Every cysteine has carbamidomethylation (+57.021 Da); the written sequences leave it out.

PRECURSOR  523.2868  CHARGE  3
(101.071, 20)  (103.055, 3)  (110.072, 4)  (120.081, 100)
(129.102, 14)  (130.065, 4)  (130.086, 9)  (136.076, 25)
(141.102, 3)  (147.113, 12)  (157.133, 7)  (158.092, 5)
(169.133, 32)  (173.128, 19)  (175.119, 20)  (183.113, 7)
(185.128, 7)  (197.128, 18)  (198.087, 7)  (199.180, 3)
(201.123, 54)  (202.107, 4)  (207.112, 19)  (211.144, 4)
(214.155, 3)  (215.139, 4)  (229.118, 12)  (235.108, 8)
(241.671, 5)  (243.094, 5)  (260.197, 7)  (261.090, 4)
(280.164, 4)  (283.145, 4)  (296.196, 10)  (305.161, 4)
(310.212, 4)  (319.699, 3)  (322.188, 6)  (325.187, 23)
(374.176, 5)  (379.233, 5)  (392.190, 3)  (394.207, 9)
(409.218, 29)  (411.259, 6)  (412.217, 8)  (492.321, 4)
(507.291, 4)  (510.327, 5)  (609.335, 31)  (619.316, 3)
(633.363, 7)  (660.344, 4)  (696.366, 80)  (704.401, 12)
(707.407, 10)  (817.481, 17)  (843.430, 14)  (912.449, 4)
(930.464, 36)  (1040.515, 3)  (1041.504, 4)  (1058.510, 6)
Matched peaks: 101.071 immonium Q, 120.081 immonium F, 158.092 y1-NH3, 169.133 internal PV-CO, 173.128 a2, 175.119 y1, 183.113 b2-H2O, 197.128 internal PV, 201.123 b2, 207.112 internal SF-CO, 211.144 internal LP, 235.108 internal SF, 296.196 b3-H2O, 305.161 y2-NH3, 310.212 internal LPV, 322.188 y2, 325.187 internal PVQ, 392.190 y3-NH3, 409.218 y3, 411.259 b4, 412.217 internal PVQS, 492.321 b5-H2O, 510.327 b5, 609.335 y5, 619.316 y11-NH3++, 696.366 y6, 707.407 b7-H2O, 843.430 y7, 912.449 y8-H2O, 930.464 y8, 1040.515 y9-H2O, 1041.504 y9-NH3
Assignment: ISLPVQSFSSLSFR
How sure: high
Elemental formula: C72H114N18O21
Calculated mass: 1566.8406 Da
Mass error: -1.3 ppm
Matched intensity: 73%
Residues whose order the peaks leave open: I1-S2, L3-P4, S10-L11

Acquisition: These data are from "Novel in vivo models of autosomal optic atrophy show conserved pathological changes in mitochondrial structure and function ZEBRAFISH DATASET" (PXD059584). This sample is of Danio rerio origin. Conditions of this sample: material: larval heads. Proteins were subjected to digestion with trypsin. Note that the instrument was Q Exactive. Fragment peaks have been charge-reduced to 1+ wherever their charge could be determined.